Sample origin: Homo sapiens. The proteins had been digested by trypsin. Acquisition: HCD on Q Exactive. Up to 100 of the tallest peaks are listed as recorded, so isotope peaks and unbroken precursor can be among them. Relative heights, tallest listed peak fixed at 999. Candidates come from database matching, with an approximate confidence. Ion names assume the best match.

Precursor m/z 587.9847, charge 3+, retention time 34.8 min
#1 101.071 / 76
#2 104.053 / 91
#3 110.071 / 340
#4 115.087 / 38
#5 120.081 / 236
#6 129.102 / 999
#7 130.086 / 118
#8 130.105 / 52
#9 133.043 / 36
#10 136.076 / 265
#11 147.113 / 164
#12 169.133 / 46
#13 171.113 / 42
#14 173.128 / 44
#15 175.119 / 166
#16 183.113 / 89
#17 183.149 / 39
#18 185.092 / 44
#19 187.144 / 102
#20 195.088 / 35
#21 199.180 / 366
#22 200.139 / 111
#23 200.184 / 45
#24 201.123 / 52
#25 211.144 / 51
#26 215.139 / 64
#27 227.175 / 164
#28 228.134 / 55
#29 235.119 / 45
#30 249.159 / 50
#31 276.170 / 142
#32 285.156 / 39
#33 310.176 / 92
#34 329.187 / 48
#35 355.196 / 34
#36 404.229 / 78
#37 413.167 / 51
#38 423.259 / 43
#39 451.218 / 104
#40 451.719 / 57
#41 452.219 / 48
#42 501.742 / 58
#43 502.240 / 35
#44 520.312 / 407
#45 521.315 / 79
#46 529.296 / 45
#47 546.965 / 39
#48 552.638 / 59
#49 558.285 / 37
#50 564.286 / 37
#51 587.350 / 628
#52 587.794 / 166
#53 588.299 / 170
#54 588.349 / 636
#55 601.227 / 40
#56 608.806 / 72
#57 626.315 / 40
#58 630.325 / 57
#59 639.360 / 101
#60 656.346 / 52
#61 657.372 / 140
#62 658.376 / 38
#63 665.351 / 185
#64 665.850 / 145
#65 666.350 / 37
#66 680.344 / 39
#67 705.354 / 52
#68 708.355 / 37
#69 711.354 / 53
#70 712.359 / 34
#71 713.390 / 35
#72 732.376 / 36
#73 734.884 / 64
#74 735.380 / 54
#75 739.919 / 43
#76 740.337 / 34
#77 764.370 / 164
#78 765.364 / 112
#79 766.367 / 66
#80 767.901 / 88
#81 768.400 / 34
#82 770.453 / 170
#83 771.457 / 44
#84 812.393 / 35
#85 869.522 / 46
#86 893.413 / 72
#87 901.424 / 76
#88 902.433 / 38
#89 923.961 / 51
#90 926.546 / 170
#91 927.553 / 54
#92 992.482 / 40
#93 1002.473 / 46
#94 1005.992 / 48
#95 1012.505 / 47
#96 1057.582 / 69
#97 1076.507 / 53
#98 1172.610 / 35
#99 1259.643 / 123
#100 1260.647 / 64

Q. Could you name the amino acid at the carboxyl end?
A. K (lysine).

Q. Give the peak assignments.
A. 147.113 [y1 +K], 310.176 [y2 +Y], 423.259 [y3 +L], 520.312 [y4 +P], 657.372 [y5 +H], 329.187 [y5²⁺], 770.453 [y6 +I], 869.522 [y7 +V], 926.546 [y8 +G], 1057.582 [y9 +M], 529.296 [y9²⁺], 1172.610 [y10 +D], 1259.643 [y11 +S], 630.325 [y11²⁺], 276.170 [b2 +FK], 404.229 [b3 +Q], 705.354 [b6 +VSD], 893.413 [b8 +MG], 992.482 [b9 +V], 129.102 [y1-H2O], 130.086 [y1-NH3], 734.884 [y13-H2O²⁺], 101.071 [imm(Q)], 104.053 [imm(M)], 110.071 [imm(H)], 120.081 [imm(F)], 136.076 [imm(Y)], 130.105 [y1-H2O isotope], 521.315 [y4 isotope], 658.376 [y5 isotope], 735.380 [y13-H2O²⁺ isotope], 771.457 [y6 isotope], 927.553 [y8 isotope], 1260.647 [y11 isotope]

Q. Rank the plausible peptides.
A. FKQVSDMGVIHPLYK (secure)

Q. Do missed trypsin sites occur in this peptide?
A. After K2; 1 in total.

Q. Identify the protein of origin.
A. Beta-sarcoglycan (SGCB, Q16585), residues 110 to 124.

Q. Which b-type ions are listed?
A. b2, b3, b6, b8 and b9.